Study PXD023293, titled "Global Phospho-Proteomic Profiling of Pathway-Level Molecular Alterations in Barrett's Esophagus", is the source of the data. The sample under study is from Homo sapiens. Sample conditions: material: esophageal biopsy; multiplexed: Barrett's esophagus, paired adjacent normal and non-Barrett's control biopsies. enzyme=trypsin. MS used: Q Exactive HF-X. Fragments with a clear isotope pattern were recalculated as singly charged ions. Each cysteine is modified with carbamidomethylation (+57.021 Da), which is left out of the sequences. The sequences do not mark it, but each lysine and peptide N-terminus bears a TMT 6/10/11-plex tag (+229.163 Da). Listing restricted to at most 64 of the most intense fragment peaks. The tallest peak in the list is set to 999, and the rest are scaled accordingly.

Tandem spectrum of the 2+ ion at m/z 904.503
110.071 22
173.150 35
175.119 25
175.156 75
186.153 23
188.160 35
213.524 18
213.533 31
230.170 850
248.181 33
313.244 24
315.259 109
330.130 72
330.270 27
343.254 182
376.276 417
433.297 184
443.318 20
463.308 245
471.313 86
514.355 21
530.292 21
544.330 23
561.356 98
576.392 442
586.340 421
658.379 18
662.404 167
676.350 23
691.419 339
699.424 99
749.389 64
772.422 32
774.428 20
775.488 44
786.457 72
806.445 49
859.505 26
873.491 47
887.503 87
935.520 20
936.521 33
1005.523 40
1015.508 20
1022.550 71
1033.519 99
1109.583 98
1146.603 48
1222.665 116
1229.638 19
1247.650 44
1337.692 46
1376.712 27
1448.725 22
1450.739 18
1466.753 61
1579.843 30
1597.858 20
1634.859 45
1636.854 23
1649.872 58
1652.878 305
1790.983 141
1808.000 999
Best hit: LQDLSSCITQGK [99%]
Elemental formula: C71[13C]8H136N18[15N]2O25S; Theoretical neutral mass: 1806.9915 Da; Intensity explained: 63%; Bonds covered: 11 of 11; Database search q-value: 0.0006; Protein match: Protein PML (PML, P29590); Protein positions: 383-394; Organism: Homo sapiens; Observed mass: 1806.991 Da
Fragment ions: parent = 1808.000; intact tag = 230.170; b3 = 586.340; y1 = 376.276; y2 = 433.297; b1 = 343.254; y4 = 662.404; y9 = 1222.665; a1 = 315.259; b4 = 699.424; b7 = 1033.519; y3 = 561.356; y8 = 1109.583; b2 = 471.313; b5 = 786.457; y7 = 1022.550; b8 = 1146.603; b6 = 873.491; y10 = 1337.692; b9 = 1247.650; y5 = 775.488; y7-NH3 = 1005.523; y3-NH3 = 544.330; y11-NH3 = 1448.725; y6 = 935.520; a2 = 443.318; b7-H2O = 1015.508; b9-H2O = 1229.638